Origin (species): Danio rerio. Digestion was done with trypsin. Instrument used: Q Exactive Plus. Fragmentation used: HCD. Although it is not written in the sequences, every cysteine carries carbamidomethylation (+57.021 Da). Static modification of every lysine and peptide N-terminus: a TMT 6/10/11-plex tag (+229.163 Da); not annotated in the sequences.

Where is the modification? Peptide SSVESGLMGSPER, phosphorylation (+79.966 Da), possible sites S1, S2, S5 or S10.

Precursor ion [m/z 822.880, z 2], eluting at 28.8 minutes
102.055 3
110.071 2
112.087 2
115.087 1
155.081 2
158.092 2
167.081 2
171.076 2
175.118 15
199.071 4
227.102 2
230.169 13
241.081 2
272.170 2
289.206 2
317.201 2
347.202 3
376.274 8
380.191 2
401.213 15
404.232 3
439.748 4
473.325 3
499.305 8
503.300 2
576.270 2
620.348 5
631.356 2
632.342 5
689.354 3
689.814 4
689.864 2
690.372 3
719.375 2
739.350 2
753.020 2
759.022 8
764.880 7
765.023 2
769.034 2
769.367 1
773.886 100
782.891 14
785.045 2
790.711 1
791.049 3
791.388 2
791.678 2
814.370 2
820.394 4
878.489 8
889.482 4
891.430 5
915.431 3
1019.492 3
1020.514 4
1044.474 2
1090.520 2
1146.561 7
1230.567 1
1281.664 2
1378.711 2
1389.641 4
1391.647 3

b(5) at 719.375, b(7) at 889.482 and b(8) at 1020.514: consistent with S10, not with S5. S10, not S2, is consistent with b(4) at 632.342, b(7) at 889.482 and b(8) at 1020.514. b(4) at 632.342, b(7) at 889.482 and b(8) at 1020.514: consistent with S10, not with S1. The location is S10: SSVESGLMGS[+79.9663]PER.

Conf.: 0.99
Matched peaks:
773.89,precursor-H3PO4²⁺
175.12,y(1)
401.21,y(3)
230.17,whole tag
1146.56,b(10)-H3PO4
632.34,b(4)
1020.51,b(8)
889.48,b(7)
102.06,imm(E)
404.23,b(2)
915.43,y(9)-H3PO4
503.30,b(3)
317.20,b(1)
719.38,b(5)
112.09,imm(R-NH3)
1044.47,y(10)-H3PO4
158.09,y(1)-NH3
227.10,int. PE
289.21,a(1)
1230.57,y(12)-H3PO4